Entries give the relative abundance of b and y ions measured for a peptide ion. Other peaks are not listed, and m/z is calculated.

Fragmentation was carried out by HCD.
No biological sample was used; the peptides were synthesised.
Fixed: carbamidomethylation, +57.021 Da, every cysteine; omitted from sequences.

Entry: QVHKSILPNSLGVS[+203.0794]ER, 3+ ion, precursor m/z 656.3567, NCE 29
175.119	10	y1
228.134	6	b2
304.162	2	y2
365.193	27	b3
403.748	5	b7 2+
493.288	13	b4
509.296	2	b9 2+
552.812	10	b10 2+
580.320	5	b5
581.291	15	y9 2+
594.273	14	y3
609.354	4	b11 2+
750.363	100	y5
801.938	4	y13 2+
806.488	38	b7
863.447	24	y6
870.468	17	y14 2+
950.479	21	y7
1064.522	10	y8
1104.616	1	b10
1161.575	18	y9

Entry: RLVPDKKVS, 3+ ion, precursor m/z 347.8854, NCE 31
106.050	19	y1
205.118	1	y2
231.158	3	y4 2+
270.192	100	b2
333.213	15	y3
337.198	30	y6 2+
369.261	76	b3
419.269	6	b7 2+
461.308	13	y4
468.803	9	b8 2+
576.335	11	y5
581.341	22	b5
673.388	10	y6
709.436	9	b6
837.531	1	b7

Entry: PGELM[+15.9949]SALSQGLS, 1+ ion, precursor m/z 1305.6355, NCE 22
544.244	12	b5
631.276	8	b6
702.313	26	b7
762.399	3	y8
815.397	62	b8
902.429	29	b9
909.435	7	y9
1030.487	49	b10
1087.509	19	b11
1151.561	3	y11
1200.593	100	b12

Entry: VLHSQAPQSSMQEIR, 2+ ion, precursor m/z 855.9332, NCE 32
175.119	9	y1
213.160	2	b2
288.203	10	y2
350.219	42	b3
417.246	3	y3
437.251	11	b4
538.264	3	y9 2+
545.304	2	y4
565.309	15	b5
636.346	32	b6
676.345	2	y5
749.857	65	y13 2+
763.377	4	y6
806.399	7	y14 2+
850.409	8	y7
978.467	4	y8
1075.520	100	y9
1146.557	36	y10
1274.616	22	y11
1361.648	50	y12
1423.663	3	b13

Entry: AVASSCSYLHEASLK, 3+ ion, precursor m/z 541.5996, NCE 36
147.113	56	y1
171.113	100	b2
242.150	13	b3
260.197	13	y2
342.687	8	y6 2+
347.229	16	y3
418.266	21	y4
524.277	9	y9 2+
547.309	28	y5
604.292	30	y10 2+
647.808	23	y11 2+
684.367	64	y6
691.324	21	y12 2+
726.843	10	y13 2+
797.452	37	y7
960.515	25	y8
1047.547	32	y9
1207.578	12	y10
1294.610	10	y11

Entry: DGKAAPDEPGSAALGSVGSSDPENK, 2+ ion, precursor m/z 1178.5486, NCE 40
147.113	5	y1
173.056	4	b2
261.156	43	y2
301.151	15	b3
372.188	66	b4
390.198	6	y3
443.225	38	b5
487.251	100	y4
540.278	2	b6
584.267	2	b13 2+
602.278	5	y5
655.305	3	b7
669.320	1	b15 2+
689.310	6	y6
776.342	4	y7
784.347	6	b8
833.364	17	y8
932.432	5	y9
1019.464	3	y10
1076.485	9	y11
1189.570	4	y12
1260.607	3	y13